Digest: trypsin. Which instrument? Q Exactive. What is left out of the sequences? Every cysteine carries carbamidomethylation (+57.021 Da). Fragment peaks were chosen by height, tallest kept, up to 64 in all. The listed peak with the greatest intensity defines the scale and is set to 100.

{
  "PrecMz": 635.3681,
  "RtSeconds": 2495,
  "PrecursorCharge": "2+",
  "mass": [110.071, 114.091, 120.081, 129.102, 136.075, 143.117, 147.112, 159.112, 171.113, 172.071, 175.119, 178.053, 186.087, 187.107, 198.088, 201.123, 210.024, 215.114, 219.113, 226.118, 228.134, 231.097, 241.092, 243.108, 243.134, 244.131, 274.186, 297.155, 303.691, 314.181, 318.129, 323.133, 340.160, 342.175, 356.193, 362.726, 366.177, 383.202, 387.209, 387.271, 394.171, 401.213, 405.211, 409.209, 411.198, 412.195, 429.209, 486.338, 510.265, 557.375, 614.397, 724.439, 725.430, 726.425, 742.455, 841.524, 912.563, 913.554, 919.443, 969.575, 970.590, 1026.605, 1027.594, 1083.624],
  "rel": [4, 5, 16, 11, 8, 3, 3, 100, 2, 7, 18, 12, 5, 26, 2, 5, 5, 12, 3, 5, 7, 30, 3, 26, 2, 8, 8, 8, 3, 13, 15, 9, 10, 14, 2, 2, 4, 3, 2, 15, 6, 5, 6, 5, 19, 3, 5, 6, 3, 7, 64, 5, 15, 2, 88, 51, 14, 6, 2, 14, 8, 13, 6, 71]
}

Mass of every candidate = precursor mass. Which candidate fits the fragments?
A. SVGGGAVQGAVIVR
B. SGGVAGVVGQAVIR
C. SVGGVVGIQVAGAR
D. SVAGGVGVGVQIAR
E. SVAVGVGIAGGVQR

SVGGGAVQGAVIVR, candidate A.

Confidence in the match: almost certain
Matched peaks: {"143.117": "int AV-CO", "159.112": "a_2", "171.113": "int AV", "172.071": "int GGG", "175.119": "y_1", "186.087": "int QG", "187.107": "b_2", "226.118": "b_3-H2O", "228.134": "int VQ", "243.108": "int GGGA", "244.131": "b_3", "274.186": "y_2", "340.160": "b_5-H2O", "356.193": "int GAVQ", "387.271": "y_3", "401.213": "a_6", "411.198": "b_6-H2O", "429.209": "b_6", "486.338": "y_4", "510.265": "b_7-H2O", "557.375": "y_5", "614.397": "y_6", "725.430": "y_7-NH3", "742.455": "y_7", "841.524": "y_8", "912.563": "y_9", "969.575": "y_10", "1026.605": "y_11", "1083.624": "y_12"}